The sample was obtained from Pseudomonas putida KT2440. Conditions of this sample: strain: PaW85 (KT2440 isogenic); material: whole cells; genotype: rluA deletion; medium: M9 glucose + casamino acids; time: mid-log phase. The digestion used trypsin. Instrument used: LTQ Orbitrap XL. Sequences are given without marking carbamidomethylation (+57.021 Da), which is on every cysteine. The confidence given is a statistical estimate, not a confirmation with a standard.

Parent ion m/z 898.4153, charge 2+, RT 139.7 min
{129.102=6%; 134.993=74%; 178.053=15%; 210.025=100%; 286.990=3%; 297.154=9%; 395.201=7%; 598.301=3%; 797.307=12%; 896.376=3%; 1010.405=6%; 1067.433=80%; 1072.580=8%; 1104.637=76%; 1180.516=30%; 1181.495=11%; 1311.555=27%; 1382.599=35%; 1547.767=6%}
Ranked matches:
* LGGSVAMIGNVGDDDYGR	highly likely, 90%
Mods: none
Elemental formula: C74H118N22O28S
Precursor error: -2.6 ppm
Intensity explained: 42%
Residues whose order the peaks leave open: L1-V5, G12-D15, Y16-R18
Fragment matches: 297.15 b4-H2O | 395.20 y3 | 598.30 b7-H2O | 797.31 y7 | 896.38 y8 | 1010.41 y9 | 1067.43 y10 | 1180.52 y11 | 1311.56 y12 | 1382.60 y13